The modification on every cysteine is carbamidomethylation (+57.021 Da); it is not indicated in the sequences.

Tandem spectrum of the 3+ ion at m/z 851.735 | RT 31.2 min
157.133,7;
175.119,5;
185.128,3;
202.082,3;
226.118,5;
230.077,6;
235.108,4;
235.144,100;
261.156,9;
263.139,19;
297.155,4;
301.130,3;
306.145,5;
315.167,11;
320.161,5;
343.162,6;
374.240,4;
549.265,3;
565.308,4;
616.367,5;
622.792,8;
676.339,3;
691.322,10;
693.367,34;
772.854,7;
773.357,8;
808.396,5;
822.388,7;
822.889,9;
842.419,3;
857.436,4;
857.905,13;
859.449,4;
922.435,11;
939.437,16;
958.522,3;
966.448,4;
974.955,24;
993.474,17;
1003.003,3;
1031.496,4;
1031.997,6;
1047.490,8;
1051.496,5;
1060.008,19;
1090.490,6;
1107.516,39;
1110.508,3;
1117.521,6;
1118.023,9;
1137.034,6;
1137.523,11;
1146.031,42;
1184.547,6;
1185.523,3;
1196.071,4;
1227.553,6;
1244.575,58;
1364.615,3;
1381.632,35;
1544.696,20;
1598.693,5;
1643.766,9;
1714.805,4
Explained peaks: 157.133 (int(IA-CO)) | 175.119 (y1) | 185.128 (int(IA)) | 202.082 (int(ND-CO)) | 230.077 (int(ND)) | 235.108 (int(AY)) | 235.144 (a2) | 263.139 (b2) | 301.130 (int(YH)) | 306.145 (int(AYA)) | 320.161 (b3) | 343.162 (int(GN[+0.9840]GI)) | 565.308 (y5) | 622.792 (y11^2) | 691.322 (y12^2) | 693.367 (y6) | 772.854 (y13^2) | 773.357 (y13^2 iso1) | 808.396 (y7) | 822.388 (y14^2) | 822.889 (y14^2 iso1) | 857.905 (y15^2) | 922.435 (y8) | 939.437 (y16^2) | 966.448 (y17-NH3^2) | 974.955 (y17^2) | 993.474 (y9) | 1031.496 (y18^2) | 1031.997 (y18^2 iso1) | 1051.496 (y19-NH3^2) | 1060.008 (y19^2) | 1090.490 (y10-NH3) | 1107.516 (y10) | 1117.521 (y20^2) | 1118.023 (y20^2 iso1) | 1137.034 (y21-H2O^2) | 1137.523 (y21-NH3^2) | 1146.031 (y21^2) | 1227.553 (y11-NH3) | 1244.575 (y11) | 1364.615 (y12-NH3) | 1381.632 (y12) | 1544.696 (y13) | 1643.766 (y14) | 1714.805 (y15)
Call: YVGN[+0.9840]GIAYAVYHHNANDQGYVAR (firm)
Modifications: deamidation on N4
Molecular formula: C114H161N33O35
Matched intensity: 87%
Bond coverage: 18 of 22
Protein match: Hypothetical lipoprotein (Fjoh_4072, A5FCI7)
Protein's organism: Flavobacterium johnsoniae
Order not shown by the fragments: Y1-V2, G19-A22

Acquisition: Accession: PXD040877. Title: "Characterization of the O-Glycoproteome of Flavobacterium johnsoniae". Taxon: Flavobacterium johnsoniae UW101. Digestion of the proteins employed trypsin. The spectra were recorded on Orbitrap Fusion Lumos.